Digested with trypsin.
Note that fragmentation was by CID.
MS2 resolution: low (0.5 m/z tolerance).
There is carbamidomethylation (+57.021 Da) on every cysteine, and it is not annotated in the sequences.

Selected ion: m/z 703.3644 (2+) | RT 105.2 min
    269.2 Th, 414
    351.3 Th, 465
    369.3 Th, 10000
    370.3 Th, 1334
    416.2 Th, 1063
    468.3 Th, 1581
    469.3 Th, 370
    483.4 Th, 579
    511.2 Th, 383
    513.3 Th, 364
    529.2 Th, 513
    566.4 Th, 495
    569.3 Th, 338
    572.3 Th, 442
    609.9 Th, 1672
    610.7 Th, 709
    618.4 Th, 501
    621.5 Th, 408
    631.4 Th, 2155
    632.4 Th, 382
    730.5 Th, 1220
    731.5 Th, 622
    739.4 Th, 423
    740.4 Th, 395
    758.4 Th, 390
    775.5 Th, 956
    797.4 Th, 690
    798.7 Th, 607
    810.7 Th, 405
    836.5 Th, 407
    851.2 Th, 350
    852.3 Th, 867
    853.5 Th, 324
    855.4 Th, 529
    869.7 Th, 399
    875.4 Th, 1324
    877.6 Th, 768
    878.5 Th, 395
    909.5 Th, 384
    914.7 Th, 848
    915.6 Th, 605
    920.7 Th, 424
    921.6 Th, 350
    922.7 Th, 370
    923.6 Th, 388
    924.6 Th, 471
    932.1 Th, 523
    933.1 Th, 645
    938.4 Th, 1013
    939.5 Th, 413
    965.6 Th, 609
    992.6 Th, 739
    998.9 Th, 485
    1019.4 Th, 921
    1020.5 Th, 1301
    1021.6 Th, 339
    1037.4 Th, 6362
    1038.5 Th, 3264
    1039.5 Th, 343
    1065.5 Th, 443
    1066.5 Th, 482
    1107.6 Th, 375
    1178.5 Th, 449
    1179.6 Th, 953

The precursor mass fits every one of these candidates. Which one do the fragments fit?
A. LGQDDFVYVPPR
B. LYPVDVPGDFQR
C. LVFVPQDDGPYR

Option A. Ion types: b and y; matched: 12 for A, 1 for B and 1 for C.

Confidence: 0.99
Peak identities: 369.3 -> y3; 468.3 -> y4; 631.4 -> y5; 730.5 -> y6; 877.6 -> y7; 992.6 -> y8; 1107.6 -> y9; 618.4 -> y10++; 529.2 -> b5; 775.5 -> b7; 938.4 -> b8; 1037.4 -> b9; 351.3 -> y3-H2O; 511.2 -> b5-H2O; 758.4 -> b7-NH3; 1019.4 -> b9-H2O; 1020.5 -> b9-NH3; 370.3 -> y3 13C; 469.3 -> y4 13C; 632.4 -> y5 13C; 731.5 -> y6 13C; 878.5 -> y7 13C; 939.5 -> b8 13C; 1021.6 -> b9-NH3 13C; 1038.5 -> b9 13C